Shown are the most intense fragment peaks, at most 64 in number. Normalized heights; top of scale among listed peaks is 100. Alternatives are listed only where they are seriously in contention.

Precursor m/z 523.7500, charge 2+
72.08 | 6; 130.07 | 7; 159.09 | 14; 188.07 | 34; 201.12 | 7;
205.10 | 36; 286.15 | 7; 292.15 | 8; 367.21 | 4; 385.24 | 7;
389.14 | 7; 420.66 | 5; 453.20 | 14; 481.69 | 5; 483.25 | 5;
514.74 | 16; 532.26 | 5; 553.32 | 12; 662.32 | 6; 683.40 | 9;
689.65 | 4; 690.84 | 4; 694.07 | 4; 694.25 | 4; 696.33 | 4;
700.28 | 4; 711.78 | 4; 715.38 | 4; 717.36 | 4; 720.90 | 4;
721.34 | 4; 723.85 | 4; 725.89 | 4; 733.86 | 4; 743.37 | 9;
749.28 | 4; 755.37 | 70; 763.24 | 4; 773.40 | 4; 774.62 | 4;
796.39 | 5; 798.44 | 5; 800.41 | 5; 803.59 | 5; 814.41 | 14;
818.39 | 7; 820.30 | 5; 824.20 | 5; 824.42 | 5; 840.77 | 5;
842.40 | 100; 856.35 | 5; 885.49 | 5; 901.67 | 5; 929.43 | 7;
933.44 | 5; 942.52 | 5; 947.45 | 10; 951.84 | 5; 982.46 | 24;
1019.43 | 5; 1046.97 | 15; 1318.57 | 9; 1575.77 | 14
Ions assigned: 159.09 [W immonium], 201.12 [a2], 205.10 [y1], 286.15 [int. ER], 367.21 [b3-H2O], 389.14 [y3-H2O], 514.74 [parent-H2O++], 553.32 [b5], 755.37 [b7], 818.39 [y7], 842.40 [b8]
Interpretation: VERPASDSW [probable]
PTMs: none | Elemental formula: C45H67N13O16 | Mass error: +2.5 ppm | Explained intensity: 44% | Bond coverage: 4 of 8 | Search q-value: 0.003 | Protein: Chromodomain-helicase-DNA-binding protein 6 (CHD6, Q8TD26) | Position in protein: 438-446 | Observed mass: 1045.485 Da

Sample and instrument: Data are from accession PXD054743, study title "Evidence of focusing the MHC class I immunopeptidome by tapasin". organism=Homo sapiens. Experimental condition: strain: LCL 721.220; material: B-lymphoblast cell line; genotype: HLA-B*44:05 with tapasin; extract: MHC class I immunoaffinity purified peptides, acid eluted; fraction: 1. Digestion: none; peptides measured without protease treatment. Spectra from TripleTOF 5600.